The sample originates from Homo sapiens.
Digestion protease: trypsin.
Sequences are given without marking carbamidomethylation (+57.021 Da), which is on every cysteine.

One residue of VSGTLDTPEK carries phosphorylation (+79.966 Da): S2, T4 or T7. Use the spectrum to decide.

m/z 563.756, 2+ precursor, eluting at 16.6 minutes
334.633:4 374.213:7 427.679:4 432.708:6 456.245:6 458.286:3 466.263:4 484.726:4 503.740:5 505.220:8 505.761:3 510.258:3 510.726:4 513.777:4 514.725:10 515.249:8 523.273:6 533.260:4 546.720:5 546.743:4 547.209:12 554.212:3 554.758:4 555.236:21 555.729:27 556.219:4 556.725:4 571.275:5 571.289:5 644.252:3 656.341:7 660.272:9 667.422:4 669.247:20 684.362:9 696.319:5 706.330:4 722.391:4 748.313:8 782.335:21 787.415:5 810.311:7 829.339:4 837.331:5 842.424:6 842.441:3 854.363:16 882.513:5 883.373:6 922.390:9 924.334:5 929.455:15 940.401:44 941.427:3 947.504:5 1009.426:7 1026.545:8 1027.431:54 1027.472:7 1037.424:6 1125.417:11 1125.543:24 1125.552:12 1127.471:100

The site of modification is T7; the peptide is VSGTLDT[Phospho]PEK. It is T7, and not T4, that fits y4 at 554.212, y5 at 669.247 and y6 at 782.335. The observation of y5 at 669.247, y6 at 782.335 and y8 at 940.401 is consistent with T7 and inconsistent with S2.

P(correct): 99%
Peak identities:
  456.25 y4-H3PO4
  505.22 y9-H2O++
  554.21 y4
  554.76 parent-H2O++
  555.24 parent-NH3++
  571.28 y5-H3PO4
  669.25 y5
  684.36 y6-H3PO4
  782.34 y6
  842.42 y8-H3PO4
  883.37 y7
  922.39 y8-H2O
  929.46 y9-H3PO4
  940.40 y8
  1009.43 y9-H2O
  1027.43 y9